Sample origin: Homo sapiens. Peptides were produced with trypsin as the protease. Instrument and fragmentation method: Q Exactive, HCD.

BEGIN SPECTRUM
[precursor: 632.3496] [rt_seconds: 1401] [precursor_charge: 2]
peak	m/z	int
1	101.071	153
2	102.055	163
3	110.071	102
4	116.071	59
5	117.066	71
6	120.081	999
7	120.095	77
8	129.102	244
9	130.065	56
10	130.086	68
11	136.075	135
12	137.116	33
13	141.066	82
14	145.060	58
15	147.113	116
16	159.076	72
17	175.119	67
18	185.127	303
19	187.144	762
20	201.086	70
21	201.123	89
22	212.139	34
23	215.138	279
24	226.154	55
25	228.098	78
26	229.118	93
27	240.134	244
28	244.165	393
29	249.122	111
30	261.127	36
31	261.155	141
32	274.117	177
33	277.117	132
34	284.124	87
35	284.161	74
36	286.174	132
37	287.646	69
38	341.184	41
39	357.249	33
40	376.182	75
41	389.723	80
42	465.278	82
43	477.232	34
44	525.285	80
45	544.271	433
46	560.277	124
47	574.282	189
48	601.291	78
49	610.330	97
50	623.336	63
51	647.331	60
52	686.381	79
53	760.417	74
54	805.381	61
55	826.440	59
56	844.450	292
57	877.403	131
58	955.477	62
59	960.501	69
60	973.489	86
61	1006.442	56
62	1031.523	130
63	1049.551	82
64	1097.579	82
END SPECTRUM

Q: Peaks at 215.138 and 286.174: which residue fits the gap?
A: Subtraction gives 71.036, which matches the residue mass of alanine (A) (71.037).

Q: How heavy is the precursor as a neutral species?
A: Neutral mass: 1262.685 Da; formula: (m/z − 1.00728) × 2.

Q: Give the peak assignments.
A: 185.127 -> y1 | 465.278 -> y3 | 389.723 -> y6++ | 1049.551 -> y9 | 525.285 -> y9++ | 215.138 -> b2 | 286.174 -> b3 | 960.501 -> y8-H2O | 187.144 -> a2 | 623.336 -> prec-H2O++ | 102.055 -> Imm-E

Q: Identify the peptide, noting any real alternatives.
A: TIAAELAENR(+10.01)R(+10.01)
Assignment confidence: very high, 98%

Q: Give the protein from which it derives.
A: Myb/SANT-like DNA-binding domain-containing protein 7 (MSANTD7, A0A1W2PQ72), residues 279 to 289.